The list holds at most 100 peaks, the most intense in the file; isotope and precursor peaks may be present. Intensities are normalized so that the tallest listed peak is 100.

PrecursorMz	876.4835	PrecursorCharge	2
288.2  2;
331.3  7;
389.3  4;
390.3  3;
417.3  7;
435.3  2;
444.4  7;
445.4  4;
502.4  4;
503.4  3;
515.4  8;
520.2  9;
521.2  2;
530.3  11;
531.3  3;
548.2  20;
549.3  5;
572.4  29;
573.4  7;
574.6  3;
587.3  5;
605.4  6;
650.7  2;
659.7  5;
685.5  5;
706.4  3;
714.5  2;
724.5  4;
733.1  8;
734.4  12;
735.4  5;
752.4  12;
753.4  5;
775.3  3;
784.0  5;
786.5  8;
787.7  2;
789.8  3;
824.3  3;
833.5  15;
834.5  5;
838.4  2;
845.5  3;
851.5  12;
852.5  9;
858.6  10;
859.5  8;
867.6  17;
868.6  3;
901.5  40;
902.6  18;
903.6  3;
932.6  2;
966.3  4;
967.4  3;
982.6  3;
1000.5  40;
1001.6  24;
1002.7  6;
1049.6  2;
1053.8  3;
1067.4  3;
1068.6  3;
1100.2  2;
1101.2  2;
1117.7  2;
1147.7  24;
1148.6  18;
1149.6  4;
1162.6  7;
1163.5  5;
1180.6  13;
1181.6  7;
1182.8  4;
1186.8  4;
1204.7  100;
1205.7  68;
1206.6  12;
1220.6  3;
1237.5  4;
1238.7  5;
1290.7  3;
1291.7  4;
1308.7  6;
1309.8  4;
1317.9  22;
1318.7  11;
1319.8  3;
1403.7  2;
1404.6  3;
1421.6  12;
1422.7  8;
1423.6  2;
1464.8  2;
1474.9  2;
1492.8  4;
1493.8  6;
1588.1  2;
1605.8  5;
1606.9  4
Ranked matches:
1. GETFIGFVDTLGALALK - confident
Modified residues: none
Formula: C82H130N18O24
Calculated monoisotopic mass: 1750.9505 Da
Mass error: +1.1 ppm
Intensity explained: 78%
Backbone bonds with an ion: 14 of 16
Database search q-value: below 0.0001
Observed mass: 1750.952 Da
Stretches of unproven order: G1-T3
What each peak is:
b3	288.2
y3	331.3
y4	444.4
y5	515.4
a5	520.2
b5-18	530.3
b5-18 M+1	531.3
b5	548.2
b5 M+1	549.3
y6	572.4
y6 M+1	573.4
b6-18	587.3
b6	605.4
y7	685.5
y14^2	733.1
b7-18	734.4
b7-18 M+1	735.4
b7	752.4
b7 M+1	753.4
y8	786.5
b8-18	833.5
b8-18 M+1	834.5
b8	851.5
p-18^2	867.6
y9	901.5
y9 M+1	902.6
y10-18	982.6
y10	1000.5
y10 M+1	1001.6
b10-18	1049.6
b10	1067.4
b10 M+1	1068.6
y11	1147.7
y11 M+1	1148.6
b11-18	1162.6
b11-18 M+1	1163.5
b11	1180.6
b11 M+1	1181.6
y12	1204.7
y12 M+1	1205.7
b13-18	1290.7
b13	1308.7
b13 M+1	1309.8
y13	1317.9
y13 M+1	1318.7
b14-18	1403.7
b14	1421.6
b14 M+1	1422.7
b15	1492.8
b16	1605.8
b16 M+1	1606.9

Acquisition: Organisms in this study: Bathymodiolus thermophilus and Bathymodiolus azoricus. Sample details: material: gill tissue. The proteins had been digested by trypsin. The fragment scans are low resolution (about ±0.5 m/z).